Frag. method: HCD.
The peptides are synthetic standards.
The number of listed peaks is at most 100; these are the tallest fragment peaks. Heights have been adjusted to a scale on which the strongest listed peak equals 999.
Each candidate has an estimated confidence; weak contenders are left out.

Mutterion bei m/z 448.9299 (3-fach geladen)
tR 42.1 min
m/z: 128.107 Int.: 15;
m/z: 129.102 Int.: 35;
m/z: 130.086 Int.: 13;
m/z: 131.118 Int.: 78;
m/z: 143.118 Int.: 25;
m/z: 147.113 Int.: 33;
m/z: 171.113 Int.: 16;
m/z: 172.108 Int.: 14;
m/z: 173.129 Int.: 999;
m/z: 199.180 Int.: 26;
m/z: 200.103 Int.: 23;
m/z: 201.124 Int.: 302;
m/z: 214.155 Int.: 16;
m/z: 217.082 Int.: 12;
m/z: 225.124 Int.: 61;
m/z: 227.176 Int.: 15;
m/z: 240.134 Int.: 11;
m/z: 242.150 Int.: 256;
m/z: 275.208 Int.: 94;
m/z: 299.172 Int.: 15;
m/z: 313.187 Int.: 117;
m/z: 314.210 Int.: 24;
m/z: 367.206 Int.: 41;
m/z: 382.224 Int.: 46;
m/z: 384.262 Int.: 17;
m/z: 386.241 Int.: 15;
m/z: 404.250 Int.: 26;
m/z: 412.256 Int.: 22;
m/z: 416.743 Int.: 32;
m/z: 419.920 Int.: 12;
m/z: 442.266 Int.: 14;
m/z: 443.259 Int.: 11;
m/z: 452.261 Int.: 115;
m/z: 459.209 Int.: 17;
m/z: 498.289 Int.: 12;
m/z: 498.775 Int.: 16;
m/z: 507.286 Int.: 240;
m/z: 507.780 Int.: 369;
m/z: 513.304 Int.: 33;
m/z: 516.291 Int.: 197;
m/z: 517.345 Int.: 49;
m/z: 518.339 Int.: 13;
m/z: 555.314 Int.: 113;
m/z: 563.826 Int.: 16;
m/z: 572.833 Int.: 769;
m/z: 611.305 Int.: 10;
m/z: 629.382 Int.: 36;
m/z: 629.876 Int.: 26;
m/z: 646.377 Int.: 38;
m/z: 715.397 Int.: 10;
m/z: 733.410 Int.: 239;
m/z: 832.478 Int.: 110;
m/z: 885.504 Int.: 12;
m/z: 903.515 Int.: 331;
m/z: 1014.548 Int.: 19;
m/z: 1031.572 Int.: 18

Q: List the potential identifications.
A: SLLQAVSELEKK, probability 99%

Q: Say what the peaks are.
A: {"129.10": "y1-H2O", "130.09": "y1-NH3", "143.12": "internal AV-CO", "147.11": "y1", "171.11": "internal AV", "172.11": "internal QA-CO", "173.13": "a2", "199.18": "internal LL-CO", "200.10": "internal QA", "201.12": "b2", "214.16": "internal LQ-CO", "217.08": "internal SE", "227.18": "internal LL", "242.15": "internal LQ", "275.21": "y2", "299.17": "internal QAV", "313.19": "internal LQA", "314.21": "b3", "367.21": "y6²⁺", "382.22": "y10³⁺", "386.24": "y3-H2O", "404.25": "y3", "412.26": "internal LQAV", "416.74": "y7²⁺", "419.92": "y11³⁺", "442.27": "b4", "443.26": "p-NH3³⁺", "452.26": "y8²⁺", "459.21": "internal SELE", "507.29": "y9-H2O²⁺", "507.78": "y9-NH3²⁺", "513.30": "b5", "516.29": "y9²⁺", "563.83": "y10-H2O²⁺", "572.83": "y10²⁺", "646.38": "y5", "715.40": "y6-H2O", "733.41": "y6", "832.48": "y7", "885.50": "y8-H2O", "903.52": "y8", "1014.55": "y9-NH3", "1031.57": "y9"}